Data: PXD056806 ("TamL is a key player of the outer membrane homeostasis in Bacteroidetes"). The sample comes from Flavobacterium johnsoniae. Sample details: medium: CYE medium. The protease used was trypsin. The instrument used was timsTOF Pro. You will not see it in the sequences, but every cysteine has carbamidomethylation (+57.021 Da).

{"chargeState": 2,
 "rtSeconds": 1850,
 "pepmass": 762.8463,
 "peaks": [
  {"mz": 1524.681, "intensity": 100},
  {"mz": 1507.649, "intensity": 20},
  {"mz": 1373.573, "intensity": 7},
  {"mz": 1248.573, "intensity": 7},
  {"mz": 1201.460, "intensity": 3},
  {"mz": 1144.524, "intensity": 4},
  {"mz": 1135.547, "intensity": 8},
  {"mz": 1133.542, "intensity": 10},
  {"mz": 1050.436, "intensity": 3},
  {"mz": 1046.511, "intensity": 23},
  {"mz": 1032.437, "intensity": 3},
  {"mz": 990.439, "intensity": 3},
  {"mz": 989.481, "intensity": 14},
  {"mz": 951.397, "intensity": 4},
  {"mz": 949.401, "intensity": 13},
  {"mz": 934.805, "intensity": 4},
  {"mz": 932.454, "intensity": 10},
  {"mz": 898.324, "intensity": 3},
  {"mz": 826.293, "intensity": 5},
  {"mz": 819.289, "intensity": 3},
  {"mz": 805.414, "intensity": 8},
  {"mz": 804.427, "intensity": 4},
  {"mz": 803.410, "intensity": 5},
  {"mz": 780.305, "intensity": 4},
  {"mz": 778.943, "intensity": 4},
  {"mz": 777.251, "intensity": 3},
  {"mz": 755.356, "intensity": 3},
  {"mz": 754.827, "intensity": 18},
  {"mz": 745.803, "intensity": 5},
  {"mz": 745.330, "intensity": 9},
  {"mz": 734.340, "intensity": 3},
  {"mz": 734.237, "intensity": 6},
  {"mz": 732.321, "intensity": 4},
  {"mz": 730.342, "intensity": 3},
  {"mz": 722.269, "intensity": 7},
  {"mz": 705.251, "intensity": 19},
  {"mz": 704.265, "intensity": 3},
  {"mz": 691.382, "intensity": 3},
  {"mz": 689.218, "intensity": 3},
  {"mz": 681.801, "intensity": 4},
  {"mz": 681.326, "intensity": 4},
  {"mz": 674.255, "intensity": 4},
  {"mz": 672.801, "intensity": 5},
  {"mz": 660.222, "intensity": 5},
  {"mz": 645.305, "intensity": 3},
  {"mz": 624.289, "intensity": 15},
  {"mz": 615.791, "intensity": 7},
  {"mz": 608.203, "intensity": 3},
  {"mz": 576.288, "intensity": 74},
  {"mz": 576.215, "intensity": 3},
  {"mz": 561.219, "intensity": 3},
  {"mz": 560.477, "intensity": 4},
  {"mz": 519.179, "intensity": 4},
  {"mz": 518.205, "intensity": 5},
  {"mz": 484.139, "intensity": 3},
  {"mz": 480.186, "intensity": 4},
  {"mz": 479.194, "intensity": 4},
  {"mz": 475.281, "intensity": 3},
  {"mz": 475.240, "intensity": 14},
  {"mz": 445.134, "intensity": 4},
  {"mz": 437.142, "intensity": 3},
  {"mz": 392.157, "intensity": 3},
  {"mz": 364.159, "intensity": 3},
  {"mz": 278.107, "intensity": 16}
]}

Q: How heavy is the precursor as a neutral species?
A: Multiplying (m/z − 1.00728) by 2 gives a neutral mass of 1523.678 Da.

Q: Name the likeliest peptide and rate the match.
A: YNNSGGENITWNR
Estimated confidence: 99%

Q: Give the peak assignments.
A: 364.159 a3; 392.157 b3; 475.240 y3; 479.194 b4; 518.205 b5-H2O; 519.179 b5-NH3; 576.215 b6-NH3; 576.288 y4; 624.289 y11++; 672.801 y12-NH3++; 681.326 y12++; 704.265 b7-H2O; 705.251 b7-NH3; 722.269 b7; 803.410 y6; 819.289 b8-NH3; 932.454 y7; 949.401 b9; 989.481 y8; 1032.437 b10-H2O; 1046.511 y9; 1050.436 b10; 1133.542 y10; 1524.681 precursor